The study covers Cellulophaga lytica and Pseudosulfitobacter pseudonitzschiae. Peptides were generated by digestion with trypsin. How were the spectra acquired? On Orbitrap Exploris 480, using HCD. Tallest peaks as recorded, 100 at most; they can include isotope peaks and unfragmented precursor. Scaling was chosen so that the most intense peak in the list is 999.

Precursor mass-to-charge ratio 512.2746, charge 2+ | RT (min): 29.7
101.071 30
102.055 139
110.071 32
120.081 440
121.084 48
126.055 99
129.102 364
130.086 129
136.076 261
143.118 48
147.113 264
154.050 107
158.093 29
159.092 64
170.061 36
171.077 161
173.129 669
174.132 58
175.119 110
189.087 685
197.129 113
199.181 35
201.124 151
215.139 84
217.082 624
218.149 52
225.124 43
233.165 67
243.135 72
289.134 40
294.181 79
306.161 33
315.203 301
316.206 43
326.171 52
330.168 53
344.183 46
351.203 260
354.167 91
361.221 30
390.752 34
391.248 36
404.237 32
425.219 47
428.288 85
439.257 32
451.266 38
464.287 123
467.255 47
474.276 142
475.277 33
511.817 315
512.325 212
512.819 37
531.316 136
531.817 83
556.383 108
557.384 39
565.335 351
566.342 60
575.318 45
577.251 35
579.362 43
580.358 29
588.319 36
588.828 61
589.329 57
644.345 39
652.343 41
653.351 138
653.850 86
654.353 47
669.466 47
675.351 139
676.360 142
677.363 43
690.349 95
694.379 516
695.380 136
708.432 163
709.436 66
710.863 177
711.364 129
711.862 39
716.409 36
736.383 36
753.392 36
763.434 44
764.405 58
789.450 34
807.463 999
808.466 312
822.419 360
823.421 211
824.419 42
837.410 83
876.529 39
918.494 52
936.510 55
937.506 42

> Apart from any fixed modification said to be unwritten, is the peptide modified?
The answer is no.

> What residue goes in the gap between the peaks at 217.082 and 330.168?
The spacing comes out at 113.086. That corresponds to leucine or isoleucine (L/I), residue mass 113.084.

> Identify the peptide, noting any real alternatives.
{"SELETLGFK": "99%"}

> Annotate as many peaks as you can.
| m/z | ion |
|---|---|
| 102.055 | imm E |
| 120.081 | imm F |
| 121.084 | imm F isotope |
| 129.102 | y1-H2O+ |
| 130.086 | y1-NH3+ |
| 147.113 | y1+ |
| 189.087 | a2+ |
| 197.129 | int. TL-H2O |
| 215.139 | int. TL |
| 217.082 | b2+ |
| 225.124 | int. EL-H2O |
| 243.135 | int. EL |
| 294.181 | y2+ |
| 326.171 | int. LET-H2O |
| 330.168 | b3+ |
| 344.183 | int. LET |
| 351.203 | y3+ |
| 404.237 | y7++ |
| 464.287 | y4+ |
| 565.335 | y5+ |
| 566.342 | y5+ isotope |
| 676.360 | y6-H2O+ |
| 677.363 | y6-H2O+ isotope |
| 694.379 | y6+ |
| 695.380 | y6+ isotope |
| 789.450 | y7-H2O+ |
| 807.463 | y7+ |
| 808.466 | y7+ isotope |
| 918.494 | y8-H2O+ |
| 936.510 | y8+ |
| 937.506 | y8+ isotope |